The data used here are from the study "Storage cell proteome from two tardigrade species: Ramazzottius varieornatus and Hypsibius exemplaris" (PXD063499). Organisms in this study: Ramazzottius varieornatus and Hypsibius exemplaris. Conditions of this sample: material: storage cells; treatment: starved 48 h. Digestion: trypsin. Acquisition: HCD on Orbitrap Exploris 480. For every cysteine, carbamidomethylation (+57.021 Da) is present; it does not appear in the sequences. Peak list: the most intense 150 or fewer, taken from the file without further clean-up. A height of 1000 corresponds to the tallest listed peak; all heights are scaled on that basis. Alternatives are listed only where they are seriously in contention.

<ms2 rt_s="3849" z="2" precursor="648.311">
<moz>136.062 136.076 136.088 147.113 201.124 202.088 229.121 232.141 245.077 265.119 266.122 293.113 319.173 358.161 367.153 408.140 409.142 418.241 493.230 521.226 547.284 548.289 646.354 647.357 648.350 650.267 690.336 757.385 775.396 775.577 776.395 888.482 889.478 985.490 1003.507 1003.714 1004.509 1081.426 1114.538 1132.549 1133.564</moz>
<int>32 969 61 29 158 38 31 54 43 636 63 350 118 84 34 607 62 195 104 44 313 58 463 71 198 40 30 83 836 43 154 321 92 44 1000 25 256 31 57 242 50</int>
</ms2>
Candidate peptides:
1. YEDIEVEVSGR, probability 99%
Modifications: none
Measured neutral mass: 1294.607 Da
Stretches of unproven order: G10-R11
Labelled peaks:
232.141 → y2 +GR
319.173 → y3 +S
418.241 → y4 +V
547.284 → y5 +E
646.354 → y6 +V
775.396 → y7 +E
888.482 → y8 +I
1003.507 → y9 +D
1132.549 → y10 +E
293.113 → b2 +YE
408.140 → b3 +D
521.226 → b4 +I
650.267 → b5 +E
757.385 → y7-H2O
985.490 → y9-H2O
1114.538 → y10-H2O
265.119 → a2
493.230 → a4
245.077 → int(ED)
358.161 → int(EDI)
136.076 → Imm-Y
266.122 → a2 iso1
409.142 → b3 iso1
548.289 → y5 iso1
647.357 → y6 iso1
776.395 → y7 iso1
889.478 → y8 iso1
1004.509 → y9 iso1